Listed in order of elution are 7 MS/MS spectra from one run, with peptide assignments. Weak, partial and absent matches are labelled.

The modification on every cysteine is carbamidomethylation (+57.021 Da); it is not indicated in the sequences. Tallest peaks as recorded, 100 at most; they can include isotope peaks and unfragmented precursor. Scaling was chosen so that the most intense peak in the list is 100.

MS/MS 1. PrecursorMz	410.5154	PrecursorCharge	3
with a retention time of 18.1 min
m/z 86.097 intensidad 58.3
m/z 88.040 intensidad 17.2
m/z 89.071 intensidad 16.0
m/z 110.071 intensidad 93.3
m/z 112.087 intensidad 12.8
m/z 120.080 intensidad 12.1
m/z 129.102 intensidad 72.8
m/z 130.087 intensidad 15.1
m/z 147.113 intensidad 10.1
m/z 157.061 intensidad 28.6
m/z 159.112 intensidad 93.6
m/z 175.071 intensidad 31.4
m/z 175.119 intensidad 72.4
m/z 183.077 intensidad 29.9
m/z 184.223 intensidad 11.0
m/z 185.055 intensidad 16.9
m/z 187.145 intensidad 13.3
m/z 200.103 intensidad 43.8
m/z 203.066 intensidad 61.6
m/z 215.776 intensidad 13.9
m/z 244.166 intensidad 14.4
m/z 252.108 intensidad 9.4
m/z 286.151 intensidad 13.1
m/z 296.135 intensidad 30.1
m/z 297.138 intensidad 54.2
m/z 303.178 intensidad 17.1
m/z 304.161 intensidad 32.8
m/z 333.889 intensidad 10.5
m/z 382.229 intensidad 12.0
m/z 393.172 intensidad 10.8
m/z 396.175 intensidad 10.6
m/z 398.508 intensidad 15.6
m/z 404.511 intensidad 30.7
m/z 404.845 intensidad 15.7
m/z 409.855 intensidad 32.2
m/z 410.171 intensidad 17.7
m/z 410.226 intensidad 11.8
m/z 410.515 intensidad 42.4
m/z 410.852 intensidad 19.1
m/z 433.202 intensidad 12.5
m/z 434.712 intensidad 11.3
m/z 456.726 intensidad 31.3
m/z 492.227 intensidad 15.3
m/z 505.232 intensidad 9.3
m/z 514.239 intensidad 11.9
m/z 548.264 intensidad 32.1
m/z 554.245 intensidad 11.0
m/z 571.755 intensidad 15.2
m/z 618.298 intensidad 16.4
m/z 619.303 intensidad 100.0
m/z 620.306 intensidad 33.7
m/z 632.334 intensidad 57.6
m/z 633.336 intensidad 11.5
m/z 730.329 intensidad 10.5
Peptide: SDDKVTLEER with a calcium ion in place of two protons (+37.947 Da) (unlocalised)
Est. probability: 0.90
Protein match: Complement C3 (C3, P01024)
What each peak is: 86.097 = imm(L/I), 88.040 = imm(D), 112.087 = imm(R-NH3), 175.071 = a2, 175.119 = y1, 185.055 = b2-H2O, 203.066 = b2, 286.151 = y2-H2O, 304.161 = y2, 404.511 = parent-H2O+++, 404.845 = parent-H2O+++ isotope, 410.515 = parent+++, 410.852 = parent+++ isotope, 456.726 = y7++, 505.232 = y8-H2O++, 514.239 = y8++, 571.755 = y9++

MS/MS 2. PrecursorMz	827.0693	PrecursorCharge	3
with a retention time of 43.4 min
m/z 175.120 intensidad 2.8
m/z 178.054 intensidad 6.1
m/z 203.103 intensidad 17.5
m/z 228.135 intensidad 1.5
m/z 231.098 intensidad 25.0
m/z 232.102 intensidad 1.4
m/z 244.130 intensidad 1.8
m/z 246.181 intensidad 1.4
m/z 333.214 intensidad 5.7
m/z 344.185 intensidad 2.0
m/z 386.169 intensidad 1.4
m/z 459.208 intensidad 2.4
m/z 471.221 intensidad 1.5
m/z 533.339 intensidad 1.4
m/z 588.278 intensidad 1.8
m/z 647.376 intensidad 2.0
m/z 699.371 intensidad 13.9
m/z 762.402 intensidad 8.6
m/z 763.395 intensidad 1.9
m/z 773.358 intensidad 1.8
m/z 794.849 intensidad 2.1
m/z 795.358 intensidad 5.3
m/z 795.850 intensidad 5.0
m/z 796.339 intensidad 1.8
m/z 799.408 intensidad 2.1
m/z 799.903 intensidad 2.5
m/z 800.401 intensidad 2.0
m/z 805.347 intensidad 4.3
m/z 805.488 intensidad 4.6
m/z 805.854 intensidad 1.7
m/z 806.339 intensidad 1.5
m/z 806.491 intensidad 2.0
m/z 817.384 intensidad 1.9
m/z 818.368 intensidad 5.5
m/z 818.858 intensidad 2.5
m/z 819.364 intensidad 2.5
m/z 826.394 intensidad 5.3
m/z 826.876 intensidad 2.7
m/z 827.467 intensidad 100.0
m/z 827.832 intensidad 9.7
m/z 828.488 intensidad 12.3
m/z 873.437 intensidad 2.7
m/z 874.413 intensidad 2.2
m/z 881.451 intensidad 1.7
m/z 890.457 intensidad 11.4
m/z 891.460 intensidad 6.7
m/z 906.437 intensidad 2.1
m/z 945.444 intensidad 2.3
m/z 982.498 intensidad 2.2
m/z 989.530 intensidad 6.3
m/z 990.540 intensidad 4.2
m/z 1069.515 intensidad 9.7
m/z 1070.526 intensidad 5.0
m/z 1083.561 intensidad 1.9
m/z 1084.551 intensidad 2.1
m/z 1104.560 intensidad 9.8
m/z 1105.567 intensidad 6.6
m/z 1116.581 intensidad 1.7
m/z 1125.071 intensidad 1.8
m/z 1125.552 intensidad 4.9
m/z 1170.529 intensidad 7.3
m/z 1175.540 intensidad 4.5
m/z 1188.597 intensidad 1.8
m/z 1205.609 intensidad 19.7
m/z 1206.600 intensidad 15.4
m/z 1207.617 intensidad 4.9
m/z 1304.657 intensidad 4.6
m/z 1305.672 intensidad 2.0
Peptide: TEIDKPSQM[Oxidation]Q[Deamidated]VTDVQDNSISVK
Est. probability: 0.50
Could also be: TEIDKPSQ[Deamidated]M[Oxidation]QVTDVQDNSISVK (0.40)
Protein match: Fibronectin (FN1, P02751)
What each peak is (best match): 203.103 = a2, 228.135 = int(VQ), 231.098 = b2, 232.102 = b2 isotope, 244.130 = int(DK), 246.181 = y2, 333.214 = y3, 344.185 = b3, 459.208 = b4, 533.339 = y5, 588.278 = b10++, 647.376 = y6, 762.402 = y7, 795.358 = b14++, 873.437 = y8-NH3, 881.451 = b8-H2O, 890.457 = y8, 891.460 = y8 isotope, 989.530 = y9, 990.540 = y9 isotope, 1104.560 = y10, 1105.567 = y10 isotope, 1125.071 = y20++, 1175.540 = b10, 1188.597 = y11-NH3, 1205.609 = y11, 1304.657 = y12

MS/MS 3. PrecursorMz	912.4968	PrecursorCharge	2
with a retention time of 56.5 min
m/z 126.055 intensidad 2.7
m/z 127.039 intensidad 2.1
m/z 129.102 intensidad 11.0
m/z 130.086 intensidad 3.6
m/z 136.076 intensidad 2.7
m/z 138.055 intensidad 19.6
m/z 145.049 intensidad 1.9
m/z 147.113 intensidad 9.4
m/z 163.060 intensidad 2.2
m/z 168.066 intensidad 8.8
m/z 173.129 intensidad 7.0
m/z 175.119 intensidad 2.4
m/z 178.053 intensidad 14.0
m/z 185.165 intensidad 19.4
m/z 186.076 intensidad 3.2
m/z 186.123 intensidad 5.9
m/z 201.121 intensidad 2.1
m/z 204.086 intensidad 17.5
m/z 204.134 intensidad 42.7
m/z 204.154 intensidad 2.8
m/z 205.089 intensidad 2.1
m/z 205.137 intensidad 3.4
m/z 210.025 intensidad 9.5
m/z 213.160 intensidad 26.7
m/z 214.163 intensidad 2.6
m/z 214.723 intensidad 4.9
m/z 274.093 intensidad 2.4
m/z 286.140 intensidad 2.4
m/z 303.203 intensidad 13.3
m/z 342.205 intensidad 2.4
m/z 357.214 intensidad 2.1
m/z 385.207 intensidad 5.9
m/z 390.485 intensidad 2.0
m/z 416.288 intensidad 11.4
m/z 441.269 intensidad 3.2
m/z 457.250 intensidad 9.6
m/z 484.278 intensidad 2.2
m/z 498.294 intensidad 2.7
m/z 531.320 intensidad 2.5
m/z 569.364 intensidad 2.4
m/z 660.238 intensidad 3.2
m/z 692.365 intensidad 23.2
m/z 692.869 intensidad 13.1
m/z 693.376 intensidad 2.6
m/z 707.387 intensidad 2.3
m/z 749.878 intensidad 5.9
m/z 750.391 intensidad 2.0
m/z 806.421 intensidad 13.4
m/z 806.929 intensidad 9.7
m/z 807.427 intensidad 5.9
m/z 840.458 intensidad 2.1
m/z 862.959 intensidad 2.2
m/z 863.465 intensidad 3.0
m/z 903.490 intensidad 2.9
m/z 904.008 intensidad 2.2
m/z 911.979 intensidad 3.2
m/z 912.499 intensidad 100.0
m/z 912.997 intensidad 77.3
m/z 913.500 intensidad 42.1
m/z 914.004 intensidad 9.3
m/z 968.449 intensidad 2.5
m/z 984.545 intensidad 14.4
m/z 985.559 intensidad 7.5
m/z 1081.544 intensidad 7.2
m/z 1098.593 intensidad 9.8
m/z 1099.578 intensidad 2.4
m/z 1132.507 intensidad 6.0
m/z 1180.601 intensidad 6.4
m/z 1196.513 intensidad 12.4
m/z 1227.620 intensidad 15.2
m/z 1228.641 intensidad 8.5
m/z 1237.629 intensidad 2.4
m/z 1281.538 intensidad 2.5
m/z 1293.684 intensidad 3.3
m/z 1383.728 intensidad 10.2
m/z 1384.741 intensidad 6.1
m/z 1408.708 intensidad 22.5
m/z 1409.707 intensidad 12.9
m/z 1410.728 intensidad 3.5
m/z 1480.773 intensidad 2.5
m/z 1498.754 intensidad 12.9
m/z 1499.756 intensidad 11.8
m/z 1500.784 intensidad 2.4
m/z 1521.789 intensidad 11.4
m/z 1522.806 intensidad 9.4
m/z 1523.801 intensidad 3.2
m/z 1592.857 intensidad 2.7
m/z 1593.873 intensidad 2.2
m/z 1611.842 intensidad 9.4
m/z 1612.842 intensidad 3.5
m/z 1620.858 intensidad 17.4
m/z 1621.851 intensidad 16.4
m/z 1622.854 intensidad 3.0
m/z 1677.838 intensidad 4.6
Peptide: VLLDGVQ[Deamidated]NPRAEDLVGK
Est. probability: 0.90
Could also be: VLLDGVQN[Deamidated]PRAEDLVGK (0.10)
Error: +0.1 ppm; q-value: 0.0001; Protein match: Complement C3 (C3, P01024)
What each peak is (best match): 129.102 = y1-H2O, 130.086 = y1-NH3, 147.113 = y1, 185.165 = a2, 186.123 = y2-H2O, 204.134 = y2, 205.137 = y2 isotope, 213.160 = b2, 214.163 = b2 isotope, 286.140 = int(LDG), 303.203 = y3, 342.205 = int(LLD), 385.207 = int(LDGV), 416.288 = y4, 441.269 = b4, 498.294 = b5, 531.320 = y5, 692.365 = y13++, 692.869 = y13++ isotope, 693.376 = y13++ 2nd isotope, 749.878 = y14++, 806.421 = y15++, 806.929 = y15++ isotope, 807.427 = y15++ 2nd isotope, 840.458 = b8, 862.959 = y16++, 863.465 = y16++ isotope, 903.490 = parent-H2O++, 912.499 = parent++, 912.997 = parent++ isotope, 913.500 = parent++ 2nd isotope, 914.004 = parent++ 3rd isotope, 984.545 = y9, 1098.593 = y10, 1227.620 = y11, 1293.684 = b12, 1383.728 = y13, 1384.741 = y13 isotope, 1408.708 = b13, 1409.707 = b13 isotope, 1498.754 = y14, 1499.756 = y14 isotope, 1521.789 = b14, 1592.857 = a15, 1593.873 = a15 isotope, 1611.842 = y15, 1612.842 = y15 isotope, 1620.858 = b15, 1621.851 = b15 isotope, 1622.854 = b15 2nd isotope

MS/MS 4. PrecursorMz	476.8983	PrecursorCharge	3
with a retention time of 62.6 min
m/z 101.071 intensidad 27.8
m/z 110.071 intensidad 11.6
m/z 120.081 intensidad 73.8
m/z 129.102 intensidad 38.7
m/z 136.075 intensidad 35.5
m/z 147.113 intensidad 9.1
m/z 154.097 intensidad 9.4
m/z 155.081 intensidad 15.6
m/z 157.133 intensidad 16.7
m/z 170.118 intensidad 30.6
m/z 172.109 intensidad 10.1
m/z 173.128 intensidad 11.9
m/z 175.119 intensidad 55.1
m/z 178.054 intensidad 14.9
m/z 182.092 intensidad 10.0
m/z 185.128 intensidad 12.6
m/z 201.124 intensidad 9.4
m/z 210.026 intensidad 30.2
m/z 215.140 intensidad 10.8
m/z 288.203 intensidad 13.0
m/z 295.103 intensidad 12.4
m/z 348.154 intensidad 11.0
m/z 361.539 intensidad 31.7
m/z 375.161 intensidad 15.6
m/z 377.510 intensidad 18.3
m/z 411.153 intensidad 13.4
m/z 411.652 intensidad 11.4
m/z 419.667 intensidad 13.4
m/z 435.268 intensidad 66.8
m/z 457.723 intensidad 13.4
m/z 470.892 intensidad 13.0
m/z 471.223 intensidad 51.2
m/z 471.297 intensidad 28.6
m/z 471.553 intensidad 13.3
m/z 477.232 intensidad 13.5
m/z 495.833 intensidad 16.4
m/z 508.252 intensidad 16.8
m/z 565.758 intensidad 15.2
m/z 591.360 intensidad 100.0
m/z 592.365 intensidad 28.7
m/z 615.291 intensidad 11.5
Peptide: QAVDTAVDGVFIR and a calcium ion in place of two protons (+37.947 Da), position not fixed by the fragments
Est. probability: 0.90
Protein match: Inter-alpha-trypsin inhibitor heavy chain H1 (ITIH1, P19827)
What each peak is: 101.071 = a1, 120.081 = imm(F), 172.109 = a2, 175.119 = y1, 182.092 = b2-H2O, 288.203 = y2, 377.510 = y10+++, 435.268 = y3, 457.723 = y8++, 470.892 = parent-H2O+++, 471.223 = parent-NH3+++, 471.553 = parent-NH3+++ isotope, 508.252 = y9++, 565.758 = y10++, 591.360 = y5, 592.365 = y5 isotope, 615.291 = y11++

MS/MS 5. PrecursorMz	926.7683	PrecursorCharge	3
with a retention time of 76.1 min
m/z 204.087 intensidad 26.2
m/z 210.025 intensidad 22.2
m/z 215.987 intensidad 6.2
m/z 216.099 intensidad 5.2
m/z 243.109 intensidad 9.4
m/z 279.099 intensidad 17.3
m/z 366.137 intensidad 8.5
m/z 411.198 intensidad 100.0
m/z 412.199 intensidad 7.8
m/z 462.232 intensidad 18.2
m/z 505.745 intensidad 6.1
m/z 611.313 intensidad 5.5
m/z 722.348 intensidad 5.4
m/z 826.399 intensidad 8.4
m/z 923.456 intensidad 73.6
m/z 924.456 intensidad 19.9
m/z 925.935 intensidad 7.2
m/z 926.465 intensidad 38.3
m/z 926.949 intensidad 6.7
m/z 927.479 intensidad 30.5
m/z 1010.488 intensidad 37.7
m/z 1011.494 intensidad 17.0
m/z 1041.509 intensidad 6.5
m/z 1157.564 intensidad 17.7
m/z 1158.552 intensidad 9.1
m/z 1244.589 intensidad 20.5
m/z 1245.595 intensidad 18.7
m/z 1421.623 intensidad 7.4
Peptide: YDVENCLANKVDLSFSPSQSLPASH
Est. probability: 0.90
Error: -4.9 ppm; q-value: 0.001; Protein match: Alpha-2-macroglobulin (A2M, P01023)
What each peak is: 216.099 = int(SQ), 243.109 = y2, 279.099 = b2, 411.198 = y4, 412.199 = y4 isotope, 462.232 = y9++, 505.745 = y10++, 611.313 = y6, 722.348 = y7-NH3, 826.399 = y8, 923.456 = y9, 924.456 = y9 isotope, 1010.488 = y10, 1011.494 = y10 isotope, 1157.564 = y11, 1244.589 = y12, 1245.595 = y12 isotope, 1421.623 = b12

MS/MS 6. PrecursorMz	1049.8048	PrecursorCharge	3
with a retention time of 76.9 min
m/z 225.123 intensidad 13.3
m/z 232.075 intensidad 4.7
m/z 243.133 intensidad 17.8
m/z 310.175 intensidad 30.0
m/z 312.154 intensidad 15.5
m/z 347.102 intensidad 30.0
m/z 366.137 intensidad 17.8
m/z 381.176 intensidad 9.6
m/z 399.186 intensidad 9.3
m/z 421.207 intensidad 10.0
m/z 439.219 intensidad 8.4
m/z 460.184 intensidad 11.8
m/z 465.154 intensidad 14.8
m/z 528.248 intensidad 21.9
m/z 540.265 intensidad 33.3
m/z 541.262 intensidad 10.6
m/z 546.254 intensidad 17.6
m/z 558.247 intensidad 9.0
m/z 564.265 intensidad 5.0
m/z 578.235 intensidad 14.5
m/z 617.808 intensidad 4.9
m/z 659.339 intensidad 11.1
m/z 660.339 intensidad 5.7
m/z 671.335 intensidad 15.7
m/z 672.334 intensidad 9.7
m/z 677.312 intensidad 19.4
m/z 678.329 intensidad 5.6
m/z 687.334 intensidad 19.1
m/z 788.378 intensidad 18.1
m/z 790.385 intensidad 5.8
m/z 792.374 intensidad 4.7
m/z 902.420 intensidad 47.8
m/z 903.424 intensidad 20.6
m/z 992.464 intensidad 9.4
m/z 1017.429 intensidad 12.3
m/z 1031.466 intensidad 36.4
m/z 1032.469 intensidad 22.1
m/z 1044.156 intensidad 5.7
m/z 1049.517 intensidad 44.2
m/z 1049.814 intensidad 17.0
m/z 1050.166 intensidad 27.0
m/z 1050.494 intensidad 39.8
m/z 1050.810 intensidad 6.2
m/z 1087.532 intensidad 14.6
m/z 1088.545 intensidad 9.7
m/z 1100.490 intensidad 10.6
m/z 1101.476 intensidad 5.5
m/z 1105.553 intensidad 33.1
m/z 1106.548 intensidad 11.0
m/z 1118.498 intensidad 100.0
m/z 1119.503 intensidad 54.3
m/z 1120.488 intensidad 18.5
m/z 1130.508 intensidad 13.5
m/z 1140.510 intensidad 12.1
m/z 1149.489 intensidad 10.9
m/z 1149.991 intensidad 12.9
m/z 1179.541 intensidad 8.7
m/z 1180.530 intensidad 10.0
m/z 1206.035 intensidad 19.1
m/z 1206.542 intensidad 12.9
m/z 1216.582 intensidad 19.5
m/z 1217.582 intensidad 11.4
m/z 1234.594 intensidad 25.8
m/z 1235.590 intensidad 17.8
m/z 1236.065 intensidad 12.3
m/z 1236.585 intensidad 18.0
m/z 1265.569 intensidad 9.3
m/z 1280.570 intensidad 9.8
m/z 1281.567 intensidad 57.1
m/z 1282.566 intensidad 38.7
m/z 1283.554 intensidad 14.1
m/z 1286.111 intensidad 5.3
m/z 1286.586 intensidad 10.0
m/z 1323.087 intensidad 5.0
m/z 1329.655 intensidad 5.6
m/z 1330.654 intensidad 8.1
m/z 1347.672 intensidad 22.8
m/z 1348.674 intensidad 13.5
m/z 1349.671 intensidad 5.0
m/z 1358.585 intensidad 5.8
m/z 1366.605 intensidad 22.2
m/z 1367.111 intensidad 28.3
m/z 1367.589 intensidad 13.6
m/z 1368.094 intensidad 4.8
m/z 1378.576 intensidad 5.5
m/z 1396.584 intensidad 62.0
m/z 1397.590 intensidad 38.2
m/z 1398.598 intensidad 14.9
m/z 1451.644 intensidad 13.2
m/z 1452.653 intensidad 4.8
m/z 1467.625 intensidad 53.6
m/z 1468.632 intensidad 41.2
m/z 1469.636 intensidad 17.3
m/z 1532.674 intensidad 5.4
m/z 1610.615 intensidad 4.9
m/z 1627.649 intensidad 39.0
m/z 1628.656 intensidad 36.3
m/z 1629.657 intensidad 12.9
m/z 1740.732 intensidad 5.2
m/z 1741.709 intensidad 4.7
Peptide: no confident match

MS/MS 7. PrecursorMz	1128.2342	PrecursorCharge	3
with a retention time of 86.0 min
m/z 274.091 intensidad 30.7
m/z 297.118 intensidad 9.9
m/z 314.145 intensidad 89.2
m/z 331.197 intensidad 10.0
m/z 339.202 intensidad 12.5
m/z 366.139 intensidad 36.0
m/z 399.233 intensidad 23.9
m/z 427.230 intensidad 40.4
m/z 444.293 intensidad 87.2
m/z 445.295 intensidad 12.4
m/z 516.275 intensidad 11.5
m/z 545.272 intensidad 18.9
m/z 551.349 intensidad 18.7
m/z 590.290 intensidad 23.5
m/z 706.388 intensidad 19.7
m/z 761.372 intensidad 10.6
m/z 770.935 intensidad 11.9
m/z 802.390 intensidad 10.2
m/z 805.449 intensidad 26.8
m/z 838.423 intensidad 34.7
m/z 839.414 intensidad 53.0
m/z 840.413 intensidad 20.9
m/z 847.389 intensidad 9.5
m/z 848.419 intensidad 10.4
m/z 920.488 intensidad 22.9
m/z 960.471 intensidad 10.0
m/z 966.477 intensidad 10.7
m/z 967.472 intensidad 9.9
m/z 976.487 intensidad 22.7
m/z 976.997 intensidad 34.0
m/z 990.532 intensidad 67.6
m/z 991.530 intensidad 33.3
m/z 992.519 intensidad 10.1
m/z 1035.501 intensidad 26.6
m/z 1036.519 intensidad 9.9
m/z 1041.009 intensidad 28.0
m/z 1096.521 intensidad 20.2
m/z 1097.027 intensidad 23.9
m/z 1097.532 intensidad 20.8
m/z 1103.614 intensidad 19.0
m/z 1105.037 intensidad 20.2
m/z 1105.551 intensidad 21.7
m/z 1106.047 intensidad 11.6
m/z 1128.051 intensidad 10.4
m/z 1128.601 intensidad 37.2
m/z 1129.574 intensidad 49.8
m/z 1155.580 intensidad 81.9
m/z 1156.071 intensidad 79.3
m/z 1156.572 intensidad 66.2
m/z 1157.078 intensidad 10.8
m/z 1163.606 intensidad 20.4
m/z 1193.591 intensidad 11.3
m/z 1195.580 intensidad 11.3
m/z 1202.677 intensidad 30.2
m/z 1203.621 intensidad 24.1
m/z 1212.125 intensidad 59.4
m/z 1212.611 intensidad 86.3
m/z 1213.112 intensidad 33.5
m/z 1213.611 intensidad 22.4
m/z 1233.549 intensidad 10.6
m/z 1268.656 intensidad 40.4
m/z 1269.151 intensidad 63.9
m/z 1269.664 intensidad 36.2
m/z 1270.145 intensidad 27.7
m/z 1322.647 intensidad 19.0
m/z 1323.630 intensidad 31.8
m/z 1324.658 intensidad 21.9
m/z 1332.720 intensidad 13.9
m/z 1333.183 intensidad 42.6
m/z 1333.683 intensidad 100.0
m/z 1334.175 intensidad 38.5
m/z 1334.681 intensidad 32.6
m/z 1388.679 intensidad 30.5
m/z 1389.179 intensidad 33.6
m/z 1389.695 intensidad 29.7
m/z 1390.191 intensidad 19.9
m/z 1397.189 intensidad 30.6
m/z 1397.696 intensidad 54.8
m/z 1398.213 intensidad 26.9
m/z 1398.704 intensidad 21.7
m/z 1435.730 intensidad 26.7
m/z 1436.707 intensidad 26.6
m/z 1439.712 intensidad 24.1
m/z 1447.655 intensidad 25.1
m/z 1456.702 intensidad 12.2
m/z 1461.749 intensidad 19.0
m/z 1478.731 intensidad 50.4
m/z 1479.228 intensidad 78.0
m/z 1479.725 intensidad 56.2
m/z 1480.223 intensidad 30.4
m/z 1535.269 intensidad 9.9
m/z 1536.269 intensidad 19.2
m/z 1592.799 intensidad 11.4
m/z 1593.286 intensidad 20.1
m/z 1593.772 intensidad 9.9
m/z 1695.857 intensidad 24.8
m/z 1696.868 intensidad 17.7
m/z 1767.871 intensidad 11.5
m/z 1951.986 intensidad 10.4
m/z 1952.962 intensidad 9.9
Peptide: AQNLYQELLTQEGQASFQGLKDN[Deamidated]VFDGLVR
Est. probability: 0.95
Error: -1.0 ppm; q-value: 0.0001; Protein match: Apolipoprotein B-100 (APOB, P04114)
What each peak is: 297.118 = b3-NH3, 314.145 = b3, 399.233 = a4, 427.230 = b4, 444.293 = y4, 445.295 = y4 isotope, 590.290 = b5, 706.388 = y6, 805.449 = y7, 839.414 = y15-H2O++, 847.389 = b7, 848.419 = y15++, 920.488 = y8, 960.471 = b8, 976.487 = y18++, 976.997 = y18++ isotope, 1035.501 = y9, 1041.009 = y19++, 1096.521 = y20-NH3++, 1097.027 = y20-NH3++ isotope, 1097.532 = y20-NH3++ 2nd isotope, 1105.037 = y20++, 1155.580 = y21++, 1163.606 = y10, 1203.621 = y22-NH3++, 1212.125 = y22++, 1268.656 = y23++, 1269.151 = y23++ isotope, 1269.664 = y23++ 2nd isotope, 1324.658 = y24-NH3++, 1333.183 = y24++, 1333.683 = y12, 1334.681 = y12 isotope, 1388.679 = y25-NH3++, 1389.179 = y25-NH3++ isotope, 1397.189 = y25++, 1397.696 = y25++ isotope, 1461.749 = y13, 1478.731 = y26++, 1479.228 = y26++ isotope, 1479.725 = y26++ 2nd isotope, 1480.223 = y26++ 3rd isotope, 1535.269 = y27++, 1695.857 = y15, 1696.868 = y15 isotope, 1951.986 = y18

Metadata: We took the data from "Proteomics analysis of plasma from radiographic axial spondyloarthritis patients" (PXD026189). The sample comes from Homo sapiens. The sample: material: depleted plasma; time: baseline; treatment: none (pre-treatment); clinical group: axial spondyloarthritis, non-responder. The digestion used trypsin. MS used: Q Exactive HF.